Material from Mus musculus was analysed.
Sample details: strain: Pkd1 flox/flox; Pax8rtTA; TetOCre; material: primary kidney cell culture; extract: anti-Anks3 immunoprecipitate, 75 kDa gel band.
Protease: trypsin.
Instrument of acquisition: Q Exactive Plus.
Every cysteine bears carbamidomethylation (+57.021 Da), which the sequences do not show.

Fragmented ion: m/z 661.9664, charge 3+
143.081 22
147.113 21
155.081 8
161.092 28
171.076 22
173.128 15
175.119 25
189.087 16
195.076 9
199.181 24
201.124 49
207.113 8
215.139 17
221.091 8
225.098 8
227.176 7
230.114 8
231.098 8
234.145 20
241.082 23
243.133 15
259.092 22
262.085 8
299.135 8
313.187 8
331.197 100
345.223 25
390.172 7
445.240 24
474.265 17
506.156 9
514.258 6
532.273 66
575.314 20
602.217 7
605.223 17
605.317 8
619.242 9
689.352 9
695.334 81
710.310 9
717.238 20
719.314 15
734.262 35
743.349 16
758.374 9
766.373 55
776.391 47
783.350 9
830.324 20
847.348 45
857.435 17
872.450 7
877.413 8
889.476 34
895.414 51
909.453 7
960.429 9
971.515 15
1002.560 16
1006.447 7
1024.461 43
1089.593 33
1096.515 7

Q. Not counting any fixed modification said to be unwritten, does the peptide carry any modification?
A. Yes. Modification(s): oxidation on M5.

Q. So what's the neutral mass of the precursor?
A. 1982.877 Da. Working: subtract the proton mass 1.00728 from the m/z, then multiply by 3.

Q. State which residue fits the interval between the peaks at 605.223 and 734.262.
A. The gap is 129.039, which matches glutamate (E), residue mass 129.043.

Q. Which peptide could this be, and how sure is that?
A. DLDNM[+15.9949]ELIEEAYSNPSK, probability 99%

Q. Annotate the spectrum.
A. y1 = 147.11; y2 = 234.15; y3 = 331.20; y4 = 445.24; y5 = 532.27; y6 = 695.33; y7 = 766.37; y8 = 895.41; y9 = 1024.46; b5 = 605.22; b6 = 734.26; b7 = 847.35; b8 = 960.43; y3-18 = 313.19; y5-18 = 514.26; y9-18 = 1006.45; b6-17 = 717.24; b7-64 = 783.35; b7-17 = 830.32; a2 = 201.12; internal LI-28 = 199.18; internal EL-28 = 215.14; internal LI = 227.18; internal EE-28 = 231.10; internal EE-18 = 241.08; internal EL = 243.13; internal EE = 259.09; internal NM[+15.9949] = 262.09; internal SNP = 299.14; internal M[+15.9949]EL = 390.17; internal DNM[+15.9949]E = 506.16

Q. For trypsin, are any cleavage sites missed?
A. The peptide contains none.

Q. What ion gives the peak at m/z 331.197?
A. At m/z 331.197: y3, corresponding to the last 3 residues (PSK), charge 1+.

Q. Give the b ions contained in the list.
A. b5, b6, b7 and b8.